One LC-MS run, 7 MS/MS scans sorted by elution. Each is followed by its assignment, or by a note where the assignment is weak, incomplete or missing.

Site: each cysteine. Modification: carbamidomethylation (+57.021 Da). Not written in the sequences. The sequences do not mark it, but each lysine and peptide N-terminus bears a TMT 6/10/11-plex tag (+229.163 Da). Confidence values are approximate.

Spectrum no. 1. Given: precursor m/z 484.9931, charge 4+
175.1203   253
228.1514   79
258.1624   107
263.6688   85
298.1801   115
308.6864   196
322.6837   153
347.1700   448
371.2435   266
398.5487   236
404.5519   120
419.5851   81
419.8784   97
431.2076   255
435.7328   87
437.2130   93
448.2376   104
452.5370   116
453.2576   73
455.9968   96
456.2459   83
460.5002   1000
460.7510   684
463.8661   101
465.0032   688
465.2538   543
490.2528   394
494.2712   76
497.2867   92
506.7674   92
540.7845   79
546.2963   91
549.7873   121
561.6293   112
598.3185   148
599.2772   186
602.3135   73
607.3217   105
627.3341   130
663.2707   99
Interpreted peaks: 460.5002: prec-H3PO4++++, 460.7510: prec-H3PO4++++ iso1, 371.2435: y3+, 175.1203: y1+, 322.6837: b3++, 598.3185: y12-H3PO4++, 627.3341: b3-NH3+, 549.7873: y11-H3PO4++, 258.1624: b2++, 448.2376: b10+++, 497.2867: y5-H3PO4+, 506.7674: b7++, 435.7328: b5++
ID: EREPEAASSRGS(+79.97)PVR [70%]; EREPEAAS(+79.97)SRGSPVR [15%]; EREPEAASS(+79.97)RGSPVR [15%]
The fragments leave the site open.

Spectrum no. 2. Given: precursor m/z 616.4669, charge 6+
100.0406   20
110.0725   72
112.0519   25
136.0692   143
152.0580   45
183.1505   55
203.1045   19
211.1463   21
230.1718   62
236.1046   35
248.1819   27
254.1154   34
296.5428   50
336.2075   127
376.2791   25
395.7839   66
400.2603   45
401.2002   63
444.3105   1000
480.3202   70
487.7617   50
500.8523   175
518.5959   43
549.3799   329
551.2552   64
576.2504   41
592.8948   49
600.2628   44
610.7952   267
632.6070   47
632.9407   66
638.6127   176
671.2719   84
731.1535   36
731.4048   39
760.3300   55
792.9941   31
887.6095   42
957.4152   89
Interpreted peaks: 444.3105: y4++, 549.3799: y6++, 610.7952: b9++, 500.8523: y5++, 336.2075: b4++, 957.4152: b15-H3PO4++, 671.2719: b15+++, 110.0725: imm H, 395.7839: y3++, 230.1718: tag ion, 183.1505: int PL-CO, 487.7617: b7++, 296.5428: y4+++, 592.8948: y7++, 887.6095: y4+, 376.2791: y1+, 211.1463: int PL
ID: GRLDSSEMDHS(+79.97)ENEDYTM(+15.99)SSPLPGKK [65%]; GRLDSSEMDHSENEDYTM(+15.99)SS(+79.97)PLPGKK [10%]; GRLDSSEMDHSENEDYTM(+15.99)S(+79.97)SPLPGKK [5%]
The fragments leave the site open.

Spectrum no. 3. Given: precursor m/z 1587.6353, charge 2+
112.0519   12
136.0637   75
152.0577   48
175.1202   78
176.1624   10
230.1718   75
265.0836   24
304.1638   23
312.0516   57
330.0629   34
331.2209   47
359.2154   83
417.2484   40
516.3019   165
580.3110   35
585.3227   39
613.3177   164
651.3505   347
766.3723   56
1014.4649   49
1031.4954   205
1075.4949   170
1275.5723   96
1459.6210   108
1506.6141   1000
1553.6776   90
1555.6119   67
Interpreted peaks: 651.3505: y5+, 1031.4954: y8+, 1075.4949: b8-CH4SO+, 613.3177: b4-CH4SO+, 1459.6210: y12-H3PO4+, 1275.5723: y10+, 1553.6776: b12-CH4SO+, 359.2154: b1+, 175.1202: y1+, 230.1718: tag ion, 766.3723: y6+, 1014.4649: y8-NH3+, 331.2209: a1+, 417.2484: y3+, 580.3110: y4+, 304.1638: y2+
ID: EGM(+15.99)NPSYDEYADS(+79.97)DEDQHDAYLER [75%]; EGM(+15.99)NPS(+79.97)YDEYADSDEDQHDAYLER [5%]
The fragments leave the site open.

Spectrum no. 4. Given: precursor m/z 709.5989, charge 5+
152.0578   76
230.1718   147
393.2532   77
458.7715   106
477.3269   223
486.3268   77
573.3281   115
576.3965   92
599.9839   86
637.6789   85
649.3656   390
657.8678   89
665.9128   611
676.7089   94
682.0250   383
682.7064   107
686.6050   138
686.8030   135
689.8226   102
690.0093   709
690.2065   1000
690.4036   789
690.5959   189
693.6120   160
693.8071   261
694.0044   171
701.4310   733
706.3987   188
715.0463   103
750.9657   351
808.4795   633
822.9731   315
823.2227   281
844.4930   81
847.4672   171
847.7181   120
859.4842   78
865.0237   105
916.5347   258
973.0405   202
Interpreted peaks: 690.2065: prec-H3PO4^5 iso1, 690.4036: prec-H3PO4^5 iso2, 701.4310: y9++, 690.0093: prec-H3PO4^5, 808.4795: y11++, 665.9128: y8++, 682.0250: b11+++, 750.9657: y10++, 916.5347: y6+, 477.3269: y2+, 230.1718: tag ion, 458.7715: y6++, 865.0237: y12++, 715.0463: b12+++, 576.3965: y3+, 859.4842: b9-H3PO4++, 486.3268: int AGK, 393.2532: b3-H3PO4++
ID: KES(+79.97)KEEETSIDVAGKPNEVTK [55%]; KESKEEETS(+79.97)IDVAGKPNEVTK [25%]; KESKEEET(+79.97)SIDVAGKPNEVTK [5%]
The fragments leave the site open.

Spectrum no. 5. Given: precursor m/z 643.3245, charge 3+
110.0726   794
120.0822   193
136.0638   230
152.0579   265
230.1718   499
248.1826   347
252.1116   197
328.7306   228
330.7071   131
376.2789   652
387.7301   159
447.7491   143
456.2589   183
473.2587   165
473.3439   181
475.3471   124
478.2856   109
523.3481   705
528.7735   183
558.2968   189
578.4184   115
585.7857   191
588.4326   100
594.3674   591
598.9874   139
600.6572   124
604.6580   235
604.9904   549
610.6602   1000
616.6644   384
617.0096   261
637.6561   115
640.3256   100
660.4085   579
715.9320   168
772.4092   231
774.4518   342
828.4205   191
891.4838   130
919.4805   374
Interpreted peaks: 610.6602: prec-H3PO4+++, 110.0726: imm H, 523.3481: y2+, 376.2789: y1+, 660.4085: y3+, 230.1718: tag ion, 919.4805: b7-H3PO4+, 774.4518: y4+, 772.4092: b6-H3PO4+, 252.1116: int HN, 120.0822: imm F, 528.7735: b8-H3PO4++, 456.2589: y5++, 473.2587: b3-H3PO4+, 387.7301: y4++, 447.7491: y5-NH3++, 330.7071: y3++, 637.6561: prec-NH3+++
ID: S(+79.97)SSLEGFHNHFK [35%]; SS(+79.97)SLEGFHNHFK [30%]; SSS(+79.97)LEGFHNHFK [30%]
The fragments leave the site open.

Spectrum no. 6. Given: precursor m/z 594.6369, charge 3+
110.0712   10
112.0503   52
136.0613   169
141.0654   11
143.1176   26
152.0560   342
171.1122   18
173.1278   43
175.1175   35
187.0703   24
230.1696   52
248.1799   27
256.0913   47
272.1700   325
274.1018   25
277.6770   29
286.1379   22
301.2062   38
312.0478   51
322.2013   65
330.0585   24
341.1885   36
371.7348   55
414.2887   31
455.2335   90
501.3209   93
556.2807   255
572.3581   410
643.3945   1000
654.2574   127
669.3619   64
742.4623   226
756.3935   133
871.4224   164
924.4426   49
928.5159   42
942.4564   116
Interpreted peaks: 643.3945: b5+, 572.3581: b4+, 272.1700: y2+, 556.2807: y5-H3PO4+, 742.4623: b6+, 871.4224: y8-H3PO4+, 756.3935: y7-H3PO4+, 654.2574: y5+, 942.4564: y9-H3PO4+, 501.3209: b3+, 455.2335: y4-H3PO4+, 669.3619: y6-H3PO4+, 230.1696: tag ion, 256.0913: int ADS-H2O, 301.2062: b1+, 341.1885: y3-H3PO4+, 175.1175: y1+, 414.2887: b2+, 143.1176: int AV-CO, 274.1018: int ADS, 187.0703: int AD, 286.1379: int VAD, 171.1122: int AV
ID: ALSAAVADSLTNS(+79.97)PR [99%]
Theoretical neutral mass: 1780.8923 Da

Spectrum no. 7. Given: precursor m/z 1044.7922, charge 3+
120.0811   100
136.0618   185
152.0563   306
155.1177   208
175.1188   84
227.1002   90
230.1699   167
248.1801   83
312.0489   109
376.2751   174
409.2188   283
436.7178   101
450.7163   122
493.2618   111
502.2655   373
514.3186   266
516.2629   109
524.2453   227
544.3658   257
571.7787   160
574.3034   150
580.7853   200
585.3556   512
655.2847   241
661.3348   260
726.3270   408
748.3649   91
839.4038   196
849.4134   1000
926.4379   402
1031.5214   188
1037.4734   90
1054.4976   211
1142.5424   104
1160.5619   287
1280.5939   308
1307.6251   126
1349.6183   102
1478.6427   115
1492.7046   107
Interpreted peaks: 726.3270: y6+, 926.4379: y8+, 1280.5939: y11+, 1160.5619: b9-CH4SO+, 409.2188: y3+, 661.3348: b4+, 655.2847: y5+, 524.2453: y4+, 1054.4976: y9+, 839.4038: y7+, 1031.5214: b8-CH4SO+, 230.1699: tag ion, 574.3034: b3+, 1307.6251: b10-CH4SO+, 1492.7046: b12-CH4SO+, 1349.6183: y12-H3PO4+, 120.0811: imm F, 748.3649: b5+, 1037.4734: y9-NH3+, 175.1188: y1+
ID: SEQSSM(+15.99)SIEFGQES(+79.97)PEQSLAMDFSR [85%]; SEQSSM(+15.99)S(+79.97)IEFGQESPEQSLAMDFSR [10%]
The fragments leave the site open.
Theoretical neutral mass: 3131.3304 Da

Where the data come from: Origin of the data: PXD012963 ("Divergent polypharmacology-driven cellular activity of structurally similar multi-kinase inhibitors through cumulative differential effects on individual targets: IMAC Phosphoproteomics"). Sampled organism(s): Homo sapiens. Sample conditions: strain: NCI-H1155; material: cells; health: lung cancer cell line; dose: 1 µM; time: 3 h; extract: IMAC phosphopeptide enrichment; tmt channels: DMSO vehicle, foretinib, cabozantinib (duplicates each). The digest was prepared with trypsin. The instrument used was Q Exactive.